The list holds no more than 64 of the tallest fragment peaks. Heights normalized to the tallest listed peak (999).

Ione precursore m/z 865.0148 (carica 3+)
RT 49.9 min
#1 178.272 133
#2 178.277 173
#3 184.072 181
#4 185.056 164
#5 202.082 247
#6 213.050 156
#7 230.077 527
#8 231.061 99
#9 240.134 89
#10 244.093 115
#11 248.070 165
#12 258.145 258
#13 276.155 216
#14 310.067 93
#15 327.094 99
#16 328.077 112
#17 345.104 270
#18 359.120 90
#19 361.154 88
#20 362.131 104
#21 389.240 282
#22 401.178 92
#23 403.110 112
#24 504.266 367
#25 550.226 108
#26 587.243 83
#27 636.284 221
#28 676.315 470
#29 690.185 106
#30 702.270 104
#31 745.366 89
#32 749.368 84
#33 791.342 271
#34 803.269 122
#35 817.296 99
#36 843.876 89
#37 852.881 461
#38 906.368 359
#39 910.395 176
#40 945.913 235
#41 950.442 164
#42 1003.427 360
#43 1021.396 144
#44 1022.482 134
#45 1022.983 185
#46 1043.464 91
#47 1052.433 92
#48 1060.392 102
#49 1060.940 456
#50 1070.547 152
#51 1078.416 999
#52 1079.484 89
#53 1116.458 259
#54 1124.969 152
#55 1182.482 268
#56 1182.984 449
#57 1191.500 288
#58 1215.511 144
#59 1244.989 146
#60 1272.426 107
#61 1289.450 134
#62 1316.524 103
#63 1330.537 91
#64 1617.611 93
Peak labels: {"y2 +EK": 276.155, "y3 +L": 389.240, "y4 +D": 504.266, "y6 +GD": 676.315, "y7 +D": 791.342, "y8 +D": 906.368, "y9 +D": 1021.396, "y10 +G": 1078.416, "y11 +L": 1191.500, "y15^2": 852.881, "y16^2 +D": 910.395, "y17^2 +A": 945.913, "y18^2 +D": 1003.427, "y19^2 +D": 1060.940, "y20^2 +Q": 1124.969, "y21^2 +D": 1182.482, "b2 +ND": 230.077, "b3 +D": 345.104, "b11": 1289.450, "y2-H2O": 258.145, "y11-H2O^2": 587.243, "y15-H2O^2": 843.876, "y19-NH3^2": 1052.433, "y20-NH3^2": 1116.458, "b2-NH3": 213.050, "b3-H2O": 327.094, "b3-NH3": 328.077, "b11-NH3": 1272.426, "a2": 202.082, "DD internal": 231.061, "DQ internal": 244.093, "DDQ internal": 359.120, "DER internal": 401.178, "GDDD internal": 403.110, "y21^2 M+1": 1182.984}
Leading candidate: NDDQDDADERDLLGDDDGDDLEK
Certainty: 99%
Close rivals: none found
Modifications: none | Calculated mass: 2592.0219 Da | Precursor mass error: +0.2 ppm | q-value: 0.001 | Protein: DNA replication licensing factor MCM3 (MCM3, P24279) | Location: 57-79 | Precursor neutral mass: 2592.023 Da | Peptide ends: one end was not made by the enzyme

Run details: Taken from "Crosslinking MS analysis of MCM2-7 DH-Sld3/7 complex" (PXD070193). The biological source of the sample is Saccharomyces cerevisiae. Experimental condition: run type: fraction series; material: purified MCM2-7 double hexamer-Sld3/Sld7 protein complex; treatment: BS3 crosslinking; dose: 5 mM BS3; extract: tryptic peptides, size exclusion enriched crosslinked peptides; fraction: SEC fraction 9. The protease here was trypsin. Instrument for these spectra: Orbitrap Fusion Lumos.